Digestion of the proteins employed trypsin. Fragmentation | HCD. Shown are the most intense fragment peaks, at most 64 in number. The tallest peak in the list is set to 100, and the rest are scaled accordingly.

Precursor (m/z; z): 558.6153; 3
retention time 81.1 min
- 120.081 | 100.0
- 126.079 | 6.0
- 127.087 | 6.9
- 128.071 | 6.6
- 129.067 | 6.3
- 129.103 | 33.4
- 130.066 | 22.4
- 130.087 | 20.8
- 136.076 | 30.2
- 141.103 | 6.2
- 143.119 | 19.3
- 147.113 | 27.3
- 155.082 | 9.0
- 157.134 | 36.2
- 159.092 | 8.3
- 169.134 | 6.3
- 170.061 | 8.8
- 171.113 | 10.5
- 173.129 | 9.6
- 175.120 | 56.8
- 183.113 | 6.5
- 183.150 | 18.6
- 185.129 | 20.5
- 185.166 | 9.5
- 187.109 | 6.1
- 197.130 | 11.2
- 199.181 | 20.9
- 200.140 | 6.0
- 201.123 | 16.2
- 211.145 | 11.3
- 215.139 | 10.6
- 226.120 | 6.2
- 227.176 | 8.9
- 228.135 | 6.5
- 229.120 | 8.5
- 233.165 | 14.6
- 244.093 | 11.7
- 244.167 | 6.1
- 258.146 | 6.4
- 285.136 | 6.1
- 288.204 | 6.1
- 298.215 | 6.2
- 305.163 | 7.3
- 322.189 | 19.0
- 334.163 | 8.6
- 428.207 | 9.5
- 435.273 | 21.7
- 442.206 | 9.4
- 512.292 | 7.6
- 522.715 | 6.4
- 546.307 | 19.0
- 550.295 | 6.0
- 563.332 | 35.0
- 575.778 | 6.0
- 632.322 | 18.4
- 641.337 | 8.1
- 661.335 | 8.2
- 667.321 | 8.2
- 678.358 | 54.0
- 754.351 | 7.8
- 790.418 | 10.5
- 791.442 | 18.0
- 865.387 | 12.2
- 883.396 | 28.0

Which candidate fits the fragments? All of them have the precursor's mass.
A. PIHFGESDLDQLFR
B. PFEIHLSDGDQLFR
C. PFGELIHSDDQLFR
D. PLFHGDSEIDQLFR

Answer: D (PLFHGDSEIDQLFR). In terms of matched b and y ions, the counts are 9 for A, 5 for B, 5 for C and 12 for D.

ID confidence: 99%
Fragment matches: 175.120 y1; 322.189 y2; 435.273 y3; 563.332 y4; 678.358 y5; 791.442 y6; 211.145 b2; 667.321 b6; 334.163 b6^2; 754.351 b7; 883.396 b8; 442.206 b8^2; 305.163 y2-NH3; 546.307 y4-NH3; 661.335 y5-NH3; 865.387 b8-H2O; 183.150 a2; 201.123 int. ID-CO; 229.120 int. ID; 244.093 int. DQ; 285.136 int. FH; 120.081 F immonium